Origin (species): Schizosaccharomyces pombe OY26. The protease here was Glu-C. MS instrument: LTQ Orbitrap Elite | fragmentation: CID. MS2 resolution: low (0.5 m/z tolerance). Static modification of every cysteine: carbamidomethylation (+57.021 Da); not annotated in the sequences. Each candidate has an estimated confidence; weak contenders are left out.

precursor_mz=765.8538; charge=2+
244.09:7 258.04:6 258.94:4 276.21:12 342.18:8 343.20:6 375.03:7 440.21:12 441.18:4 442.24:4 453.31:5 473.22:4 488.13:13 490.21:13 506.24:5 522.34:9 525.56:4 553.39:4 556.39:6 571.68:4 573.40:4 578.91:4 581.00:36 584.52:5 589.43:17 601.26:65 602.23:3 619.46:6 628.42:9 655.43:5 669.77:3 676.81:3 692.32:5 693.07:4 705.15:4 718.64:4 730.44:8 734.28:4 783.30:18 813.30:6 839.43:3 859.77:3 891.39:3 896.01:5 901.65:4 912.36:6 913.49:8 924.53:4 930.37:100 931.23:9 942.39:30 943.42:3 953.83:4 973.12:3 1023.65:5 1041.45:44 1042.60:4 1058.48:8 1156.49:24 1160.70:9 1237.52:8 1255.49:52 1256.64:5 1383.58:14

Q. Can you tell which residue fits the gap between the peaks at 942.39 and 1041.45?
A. It works out to 99.06, which fits valine (V) (residue mass 99.07).

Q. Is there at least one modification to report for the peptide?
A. No modification to report.

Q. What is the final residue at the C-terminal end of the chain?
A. Glutamate (E).

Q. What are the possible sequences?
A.
1) ILDMQPDEVDVQE (99%)

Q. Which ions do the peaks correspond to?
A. y2-H2O at 258.04; y2 at 276.21; b3 at 342.18; y3 at 375.03; b4 at 473.22; y4 at 490.21; a5 at 573.40; y5 at 589.43; b5 at 601.26; b5 isotope at 602.23; b7 at 813.30; y8-H2O at 912.36; b8-H2O at 924.53; y8 at 930.37; y8 isotope at 931.23; b8 at 942.39; b8 isotope at 943.42; b9 at 1041.45; b9 isotope at 1042.60; y9 at 1058.48; b10 at 1156.49; b11-H2O at 1237.52; b11 at 1255.49; b11 isotope at 1256.64; b12 at 1383.58

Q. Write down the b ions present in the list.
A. b3, b4, b5, b7, b8, b9, b10, b11 and b12.